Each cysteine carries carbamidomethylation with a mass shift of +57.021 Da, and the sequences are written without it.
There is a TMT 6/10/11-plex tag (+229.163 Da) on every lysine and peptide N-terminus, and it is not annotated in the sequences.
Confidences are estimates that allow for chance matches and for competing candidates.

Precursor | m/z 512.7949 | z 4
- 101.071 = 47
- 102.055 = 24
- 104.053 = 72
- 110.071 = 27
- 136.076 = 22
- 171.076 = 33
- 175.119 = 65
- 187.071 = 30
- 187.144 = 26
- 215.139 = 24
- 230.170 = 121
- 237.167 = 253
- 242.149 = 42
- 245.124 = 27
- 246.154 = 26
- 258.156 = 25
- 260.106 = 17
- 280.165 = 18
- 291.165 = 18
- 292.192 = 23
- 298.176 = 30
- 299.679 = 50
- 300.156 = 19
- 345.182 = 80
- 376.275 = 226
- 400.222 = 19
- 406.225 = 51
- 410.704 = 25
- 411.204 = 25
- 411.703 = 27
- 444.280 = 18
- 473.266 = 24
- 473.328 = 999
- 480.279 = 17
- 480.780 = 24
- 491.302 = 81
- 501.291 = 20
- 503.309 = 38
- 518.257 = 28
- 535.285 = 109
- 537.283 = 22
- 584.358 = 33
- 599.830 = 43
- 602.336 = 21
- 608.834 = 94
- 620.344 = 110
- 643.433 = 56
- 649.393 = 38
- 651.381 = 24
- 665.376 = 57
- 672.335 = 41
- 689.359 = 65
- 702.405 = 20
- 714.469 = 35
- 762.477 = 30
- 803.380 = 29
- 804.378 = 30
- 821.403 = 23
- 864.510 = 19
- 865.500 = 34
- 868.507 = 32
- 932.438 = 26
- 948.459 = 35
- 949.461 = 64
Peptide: VLGDHLHTNLVEN(+0.98)K
Estimated probability: 99%
Explained intensity: 24%
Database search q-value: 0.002
Protein: Glutamine synthetase (DQK91_03950, A0A6P1ZJN8)
Location: 412-425
Organism: Oceanidesulfovibrio marinus
Observed mass: 2047.150 Da
Residues whose order the peaks leave open: V1-L6, T8-N9
Assignments: 376.275 -> y(1), 491.302 -> y(2), 246.154 -> y(2)(2+), 620.344 -> y(3), 864.510 -> b(6), 501.291 -> b(7)(2+), 608.834 -> b(9)(2+), 406.225 -> b(9)(3+), 665.376 -> b(10)(2+), 602.336 -> y(3)-H2O, 599.830 -> b(9)-H2O(2+), 102.055 -> E immonium, 110.071 -> H immonium, 230.170 -> cleaved tag

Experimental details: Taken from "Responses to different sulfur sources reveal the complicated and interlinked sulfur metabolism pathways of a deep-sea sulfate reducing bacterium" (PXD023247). Sampled organism(s): Oceanidesulfovibrio marinus. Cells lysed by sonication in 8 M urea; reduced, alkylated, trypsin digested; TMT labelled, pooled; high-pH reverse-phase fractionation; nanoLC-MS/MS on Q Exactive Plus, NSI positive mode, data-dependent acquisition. Sample conditions: run type: fraction series; strain: CS1; material: cells. Digestion enzyme: trypsin. Precursors were fragmented using HCD; instrument: Q Exactive Plus.